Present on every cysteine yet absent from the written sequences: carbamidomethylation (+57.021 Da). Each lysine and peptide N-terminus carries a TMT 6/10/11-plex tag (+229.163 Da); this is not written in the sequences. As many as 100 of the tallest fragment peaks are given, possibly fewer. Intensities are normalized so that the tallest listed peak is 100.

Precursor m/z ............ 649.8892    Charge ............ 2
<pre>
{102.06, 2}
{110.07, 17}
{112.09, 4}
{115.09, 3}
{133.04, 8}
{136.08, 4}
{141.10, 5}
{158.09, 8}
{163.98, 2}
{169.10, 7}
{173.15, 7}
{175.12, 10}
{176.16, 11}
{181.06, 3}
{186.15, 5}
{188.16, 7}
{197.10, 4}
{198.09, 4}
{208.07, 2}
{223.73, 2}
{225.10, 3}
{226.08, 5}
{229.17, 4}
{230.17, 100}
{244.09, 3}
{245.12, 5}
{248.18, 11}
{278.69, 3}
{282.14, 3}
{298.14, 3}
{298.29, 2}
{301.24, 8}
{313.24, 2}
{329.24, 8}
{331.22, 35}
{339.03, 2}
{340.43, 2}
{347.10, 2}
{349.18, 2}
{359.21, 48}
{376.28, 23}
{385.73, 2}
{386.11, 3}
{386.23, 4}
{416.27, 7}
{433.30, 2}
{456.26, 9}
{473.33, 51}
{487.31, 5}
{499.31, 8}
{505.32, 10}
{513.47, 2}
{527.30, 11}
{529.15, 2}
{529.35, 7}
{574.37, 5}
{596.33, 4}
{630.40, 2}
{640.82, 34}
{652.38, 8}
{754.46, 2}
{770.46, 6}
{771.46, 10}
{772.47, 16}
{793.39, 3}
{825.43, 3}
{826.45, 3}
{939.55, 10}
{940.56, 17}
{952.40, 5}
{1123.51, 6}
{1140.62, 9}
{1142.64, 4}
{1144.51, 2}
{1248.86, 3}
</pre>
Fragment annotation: y1 +K 376.28; y2 +P 473.33; y3 +T 574.37; y5 +PT 772.47; y7 +PA 940.56; b1 +E 359.21; b2 +P 456.26; b3 +A 527.30; b6 +PTT 826.45; y5-H2O 754.46; a1 331.22; a3 499.31; imm(E) 102.06; whole tag 230.17
Top hit: EPAPTTPK (secure)
PTMs: only the fixed ones; Calculated mass: 1297.7647 Da; Precursor mass error: -0.7 ppm; Intensity explained: 50%; Bond coverage: 6 of 7; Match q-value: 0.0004; Protein match: Proteoglycan 4 (PRG4, G3MYM8); Order taken from the database: P4-T5

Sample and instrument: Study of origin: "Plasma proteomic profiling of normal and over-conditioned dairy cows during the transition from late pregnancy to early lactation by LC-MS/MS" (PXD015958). Species: Bos taurus. Recorded for this sample: strain: Holstein; material: blood plasma. The digestion used trypsin. Data were collected on Q Exactive Plus.